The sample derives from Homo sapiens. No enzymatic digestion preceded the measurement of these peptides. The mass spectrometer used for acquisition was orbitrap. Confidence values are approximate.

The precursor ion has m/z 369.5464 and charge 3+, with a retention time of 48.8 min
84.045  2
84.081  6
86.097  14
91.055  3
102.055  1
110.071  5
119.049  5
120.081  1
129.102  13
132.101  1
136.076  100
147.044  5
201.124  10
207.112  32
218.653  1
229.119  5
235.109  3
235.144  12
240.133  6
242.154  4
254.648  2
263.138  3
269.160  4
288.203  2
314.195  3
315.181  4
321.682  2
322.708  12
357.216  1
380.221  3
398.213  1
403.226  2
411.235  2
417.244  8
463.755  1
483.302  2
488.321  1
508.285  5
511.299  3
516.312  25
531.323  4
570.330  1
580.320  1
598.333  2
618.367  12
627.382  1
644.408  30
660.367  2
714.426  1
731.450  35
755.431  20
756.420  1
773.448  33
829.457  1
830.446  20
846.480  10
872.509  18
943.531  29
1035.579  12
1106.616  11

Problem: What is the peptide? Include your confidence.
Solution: {"AYVEKVERL": "confident"}

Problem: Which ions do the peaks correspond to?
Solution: 136.08 (imm(Y)) | 773.45 (y6) | 207.11 (a2) | 644.41 (y5) | 516.31 (y4) | 755.43 (y6-18) | 872.51 (y7) | 86.10 (imm(L/I)) | 235.14 (internal-YV-28) | 1035.58 (y8) | 322.71 (y5^2) | 1106.62 (precursor) | 201.12 (internal-VE-28) | 417.24 (y3) | 84.08 (imm(K-17)) | 229.12 (internal-VE) | 235.11 (b2) | 314.20 (y5-17^2) | 263.14 (internal-YV) | 84.05 (imm(E-18)) | 288.20 (y2) | 102.06 (imm(E)) | 627.38 (y5-17) | 132.10 (y1) | 756.42 (y6-17)

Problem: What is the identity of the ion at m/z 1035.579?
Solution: The peak at m/z 1035.579 is the ion y8, which here means the last 8 residues (YVEKVERL), charge 1+.

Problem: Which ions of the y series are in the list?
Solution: y1, y2, y3, y4, y5, y6, y7 and y8.